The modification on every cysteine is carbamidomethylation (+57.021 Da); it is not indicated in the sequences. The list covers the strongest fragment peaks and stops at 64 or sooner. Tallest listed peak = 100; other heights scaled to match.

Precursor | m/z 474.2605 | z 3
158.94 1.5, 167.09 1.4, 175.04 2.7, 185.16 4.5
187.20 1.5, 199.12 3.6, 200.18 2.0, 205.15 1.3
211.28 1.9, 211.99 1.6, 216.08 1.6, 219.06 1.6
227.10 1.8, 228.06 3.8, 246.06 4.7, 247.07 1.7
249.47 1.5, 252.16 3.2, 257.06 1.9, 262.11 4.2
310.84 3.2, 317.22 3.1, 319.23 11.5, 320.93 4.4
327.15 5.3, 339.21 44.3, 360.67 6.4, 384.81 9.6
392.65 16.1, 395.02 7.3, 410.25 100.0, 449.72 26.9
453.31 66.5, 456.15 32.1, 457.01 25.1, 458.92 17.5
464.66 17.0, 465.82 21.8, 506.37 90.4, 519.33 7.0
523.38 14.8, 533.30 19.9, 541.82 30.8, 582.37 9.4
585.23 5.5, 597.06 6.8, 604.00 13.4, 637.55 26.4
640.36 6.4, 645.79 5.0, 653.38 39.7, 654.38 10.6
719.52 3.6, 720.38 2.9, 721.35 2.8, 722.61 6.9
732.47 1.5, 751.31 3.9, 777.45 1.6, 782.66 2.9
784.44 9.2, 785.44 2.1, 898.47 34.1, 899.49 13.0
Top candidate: IPAASAAAMNLASAR[+6.0201] (confidence 99%)
Calculated mass: 1419.7600 Da
Precursor mass error: -0.2 ppm
Intensity explained: 62%
Backbone bonds with an ion: 8 of 14
From protein: Serine/arginine repetitive matrix protein 2 (SRRM2, Q9UQ35)
Taxon: Homo sapiens
Neutral mass: 1419.760 Da
Peak assignments: 410.25 = y4, 506.37 = b11++, 339.21 = y3, 653.38 = b8, 898.47 = b10, 456.15 = y9++, 541.82 = b12++, 449.72 = b10++, 637.55 = y6, 392.65 = b9++, 523.38 = y5, 899.49 = b10 iso1, 319.23 = y6++, 384.81 = y7++, 582.37 = b7, 784.44 = b9, 327.15 = b8++, 252.16 = y2, 785.44 = b9 iso1

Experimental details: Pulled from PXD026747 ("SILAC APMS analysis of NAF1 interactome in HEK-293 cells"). The sample was sourced from Homo sapiens. SILAC (light/medium/heavy) GFP-Trap IP, SDS-PAGE, ten gel slices, in-gel trypsin digestion, nanoLC on LTQ Orbitrap Elite, CID in ion trap. Sample conditions: strain: Flp-In T-REx 293; material: cells; time: 3 h induction. Digest: trypsin. Source instrument: LTQ Orbitrap Elite. The fragment scans are low resolution (about ±0.5 m/z).